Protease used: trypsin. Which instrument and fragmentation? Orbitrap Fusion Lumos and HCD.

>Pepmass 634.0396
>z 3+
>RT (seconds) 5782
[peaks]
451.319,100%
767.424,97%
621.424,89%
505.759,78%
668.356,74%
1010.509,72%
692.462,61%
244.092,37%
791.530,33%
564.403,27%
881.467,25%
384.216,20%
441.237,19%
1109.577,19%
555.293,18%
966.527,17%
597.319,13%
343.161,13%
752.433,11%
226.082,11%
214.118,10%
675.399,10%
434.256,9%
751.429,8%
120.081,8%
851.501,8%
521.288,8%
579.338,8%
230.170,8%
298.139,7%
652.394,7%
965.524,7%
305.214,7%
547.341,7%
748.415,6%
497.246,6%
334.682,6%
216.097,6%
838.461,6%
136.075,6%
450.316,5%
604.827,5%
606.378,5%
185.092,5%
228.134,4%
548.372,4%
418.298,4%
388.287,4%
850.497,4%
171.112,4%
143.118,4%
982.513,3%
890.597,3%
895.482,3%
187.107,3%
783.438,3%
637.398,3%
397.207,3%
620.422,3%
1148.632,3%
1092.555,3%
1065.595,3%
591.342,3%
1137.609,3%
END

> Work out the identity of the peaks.
451.319  y1
564.403  y2
621.424  y3
692.462  y4
791.530  y5
890.597  y6
652.394  y10++
434.256  b1
597.319  b2
668.356  b3
767.424  b4
881.467  b5
1010.509  b6
1109.577  b7
1092.555  b7-NH3
982.513  a6
143.118  int(AV-CO)
171.112  int(AV)
214.118  int(VN)
216.097  int(NE-CO)
226.082  int(NE-H2O)
228.134  int(VAG)
244.092  int(NE)
343.161  int(VNE)
136.075  imm Y
305.214  tag ion

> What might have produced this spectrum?
  [TMTpro]-EYAVNEVVAGIK[TMTpro]: 0.99

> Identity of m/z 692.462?
m/z 692.462 is assigned as y4, that is, the last 4 residues (AGIK), charge 1+.

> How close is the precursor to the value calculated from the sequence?
Expected m/z 634.0394; deviation +0.4 ppm.

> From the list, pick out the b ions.
b1, b2, b3, b4, b5, b6 and b7.